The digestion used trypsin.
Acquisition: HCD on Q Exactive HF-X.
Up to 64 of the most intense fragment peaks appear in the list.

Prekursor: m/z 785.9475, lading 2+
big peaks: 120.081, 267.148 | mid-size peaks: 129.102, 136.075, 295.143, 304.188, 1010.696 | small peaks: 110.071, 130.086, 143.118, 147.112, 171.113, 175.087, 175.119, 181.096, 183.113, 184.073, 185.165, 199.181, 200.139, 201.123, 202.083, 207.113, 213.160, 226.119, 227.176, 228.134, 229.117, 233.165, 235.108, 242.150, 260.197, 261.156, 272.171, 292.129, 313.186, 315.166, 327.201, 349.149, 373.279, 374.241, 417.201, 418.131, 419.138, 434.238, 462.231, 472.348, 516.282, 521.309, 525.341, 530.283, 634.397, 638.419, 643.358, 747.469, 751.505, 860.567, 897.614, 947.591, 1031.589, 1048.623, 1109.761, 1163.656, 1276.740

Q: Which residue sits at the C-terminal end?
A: K (lysine).

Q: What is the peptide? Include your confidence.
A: FFIDTSIILFLNK (confidence 0.99)

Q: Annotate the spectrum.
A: 147.112: y1, 261.156: y2, 374.241: y3, 521.309: y4, 634.397: y5, 747.469: y6, 860.567: y7, 947.591: y8, 1048.623: y9, 1163.656: y10, 1276.740: y11, 295.143: b2, 129.102: y1-H2O, 130.086: y1-NH3, 267.148: a2, 183.113: SI-H2O internal, 199.181: II-CO internal, 200.139: LN-CO internal, 201.123: SI internal, 227.176: II internal, 228.134: LN internal, 229.117: ID internal, 417.201: IDTS internal, 120.081: imm F

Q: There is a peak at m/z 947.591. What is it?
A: m/z 947.591 is y8: the last 8 residues (SIILFLNK), charge 1+.

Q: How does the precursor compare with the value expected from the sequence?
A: By calculation the m/z is 785.9476, which means an error of -0.1 ppm.